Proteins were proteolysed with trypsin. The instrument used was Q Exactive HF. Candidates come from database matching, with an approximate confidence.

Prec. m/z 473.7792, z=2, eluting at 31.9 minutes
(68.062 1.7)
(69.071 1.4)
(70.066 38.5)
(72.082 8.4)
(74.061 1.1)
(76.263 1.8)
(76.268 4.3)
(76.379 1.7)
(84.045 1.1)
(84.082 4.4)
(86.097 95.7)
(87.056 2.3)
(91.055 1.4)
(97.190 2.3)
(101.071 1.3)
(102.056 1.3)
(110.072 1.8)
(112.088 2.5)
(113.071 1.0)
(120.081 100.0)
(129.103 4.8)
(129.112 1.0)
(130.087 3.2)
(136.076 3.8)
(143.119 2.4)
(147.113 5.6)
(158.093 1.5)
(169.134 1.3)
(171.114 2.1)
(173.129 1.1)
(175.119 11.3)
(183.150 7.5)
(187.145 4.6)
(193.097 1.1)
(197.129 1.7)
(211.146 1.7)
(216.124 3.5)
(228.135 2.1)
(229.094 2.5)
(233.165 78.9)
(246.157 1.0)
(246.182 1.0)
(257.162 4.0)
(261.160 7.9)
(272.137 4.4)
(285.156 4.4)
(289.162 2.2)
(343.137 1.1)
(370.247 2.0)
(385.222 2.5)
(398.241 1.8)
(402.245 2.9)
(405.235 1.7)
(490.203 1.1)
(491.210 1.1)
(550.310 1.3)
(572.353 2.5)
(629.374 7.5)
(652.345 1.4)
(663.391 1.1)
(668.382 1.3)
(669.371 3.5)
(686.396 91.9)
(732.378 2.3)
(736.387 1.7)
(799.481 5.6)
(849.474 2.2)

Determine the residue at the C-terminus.
R, that is, arginine.

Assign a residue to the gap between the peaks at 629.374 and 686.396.
With a residue mass of 57.021, glycine (G) matches the gap of 57.022.

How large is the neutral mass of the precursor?
945.544 Da, from (m/z − 1.00728) × 2.

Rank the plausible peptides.
* FIGGGLLNR - secure

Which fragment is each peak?
| m/z | ion |
|---|---|
| 86.097 | immonium L/I |
| 87.056 | immonium N |
| 112.088 | immonium R-NH3 |
| 120.081 | immonium F |
| 129.112 | immonium R |
| 143.119 | internal IG-CO |
| 158.093 | y1-NH3 |
| 171.114 | internal IG |
| 175.119 | y1 |
| 228.135 | internal LN |
| 233.165 | a2 |
| 261.160 | b2 |
| 272.137 | y2-NH3 |
| 285.156 | internal IGGG |
| 289.162 | y2 |
| 385.222 | y3-NH3 |
| 398.241 | internal GLLN |
| 402.245 | y3 |
| 572.353 | y5 |
| 629.374 | y6 |
| 669.371 | y7-NH3 |
| 686.396 | y7 |
| 799.481 | y8 |

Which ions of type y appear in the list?
y1, y2, y3, y5, y6, y7 and y8.

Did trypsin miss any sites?
Zero.

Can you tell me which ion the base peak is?
At m/z 120.081: immonium F, corresponding to the immonium ion of phenylalanine.

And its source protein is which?
Pro-phenoloxidase 2 (PPO2, C0LV92, Locusta migratoria), residues 157 to 165.